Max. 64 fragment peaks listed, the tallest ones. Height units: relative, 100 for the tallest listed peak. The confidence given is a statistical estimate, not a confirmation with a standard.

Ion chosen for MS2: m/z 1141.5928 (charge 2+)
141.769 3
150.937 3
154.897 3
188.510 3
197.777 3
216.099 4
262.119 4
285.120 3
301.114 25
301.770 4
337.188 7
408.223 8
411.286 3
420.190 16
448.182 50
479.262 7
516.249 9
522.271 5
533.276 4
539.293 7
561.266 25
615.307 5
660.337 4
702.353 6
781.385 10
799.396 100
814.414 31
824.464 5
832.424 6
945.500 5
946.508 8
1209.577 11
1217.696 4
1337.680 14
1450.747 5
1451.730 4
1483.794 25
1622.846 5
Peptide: DANFIVTAIKPAQNPPAAAASTN, probable, 90%
Monoisotopic mass: 2281.1703 Da
Share of listed intensity explained: 85%
Bonds covered: 9 of 22
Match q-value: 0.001
Source protein: Ice-structuring glycoprotein-like isoform X1 (LOC113507722, A0A7E5WZZ1)
Neutral mass: 2281.171 Da
Residues whose order the peaks leave open: D1-N3, T7-A8, P11-N14, P16-N23
Ions assigned: y2-H2O+ 216.099, internal-NF 262.119, b3+ 301.114, internal-PPAA 337.188, internal-PPAAA 408.223, a4+ 420.190, b4+ 448.182, internal-PPAAAA 479.262, y6-H2O+ 516.249, b5+ 561.266, b6+ 660.337, y8+ 702.353, y9-H2O+ 781.385, y9+ 799.396, b8-H2O+ 814.414, b8+ 832.424, b9+ 945.500, y13+ 1209.577, y14+ 1337.680, y15+ 1450.747, b14+ 1483.794, y17+ 1622.846

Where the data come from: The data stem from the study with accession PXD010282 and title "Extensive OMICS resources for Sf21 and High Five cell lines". The study covers Spodoptera frugiperda and Trichoplusia ni. Experimental condition: strain: High Five; material: cells; extract: tryptic peptides, high pH reversed-phase prefractionated; method: MaxQuant Andromeda peak list, HCD FTMS. Digested with trypsin. The peak lists were processed by MaxQuant, which moves fragments of known charge to their 1+ m/z.